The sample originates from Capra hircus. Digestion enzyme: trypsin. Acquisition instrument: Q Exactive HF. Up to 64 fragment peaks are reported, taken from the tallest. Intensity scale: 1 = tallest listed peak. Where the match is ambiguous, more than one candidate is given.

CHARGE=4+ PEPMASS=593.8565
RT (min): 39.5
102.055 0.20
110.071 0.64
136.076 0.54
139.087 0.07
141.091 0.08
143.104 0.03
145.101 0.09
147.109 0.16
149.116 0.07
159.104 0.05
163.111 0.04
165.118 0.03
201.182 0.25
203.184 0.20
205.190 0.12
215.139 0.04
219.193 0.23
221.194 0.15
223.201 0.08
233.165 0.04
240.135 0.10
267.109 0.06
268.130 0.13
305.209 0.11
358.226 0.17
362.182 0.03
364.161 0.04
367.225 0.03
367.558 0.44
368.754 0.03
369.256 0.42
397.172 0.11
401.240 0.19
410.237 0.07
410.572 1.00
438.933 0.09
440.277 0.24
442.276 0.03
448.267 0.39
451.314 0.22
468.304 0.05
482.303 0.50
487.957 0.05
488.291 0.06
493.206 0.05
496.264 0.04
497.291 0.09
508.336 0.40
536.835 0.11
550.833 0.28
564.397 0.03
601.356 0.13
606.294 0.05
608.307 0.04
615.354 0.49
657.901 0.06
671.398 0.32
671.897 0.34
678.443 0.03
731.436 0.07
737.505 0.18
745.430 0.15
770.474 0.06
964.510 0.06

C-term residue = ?
It is lysine (K).

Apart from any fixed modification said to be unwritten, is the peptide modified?
Yes. To report: an iTRAQ 8-plex tag on the N-terminus, an iTRAQ 8-plex tag on K1 and an iTRAQ 8-plex tag on K12.

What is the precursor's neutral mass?
The value is 2371.397 Da, the product of (m/z − 1.00728) and 4.

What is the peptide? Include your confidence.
{"[iTRAQ8plex]-K[iTRAQ8plex]PEHELFLVYGK[iTRAQ8plex]": "99%"}

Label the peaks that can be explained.
y1: 451.314
y2: 508.336
y3: 671.398
y4: 770.474
y5++: 442.276
b1: 737.505
b1++: 369.256
b3++: 482.303
b4++: 550.833
b4+++: 367.558
b5++: 615.354
b5+++: 410.572
b6++: 671.897
b6+++: 448.267
b7++: 745.430
b7+++: 497.291
internal EH: 267.109
internal PEH: 364.161
imm(E): 102.055
imm(H): 110.071
imm(Y): 136.076
whole tag: 305.209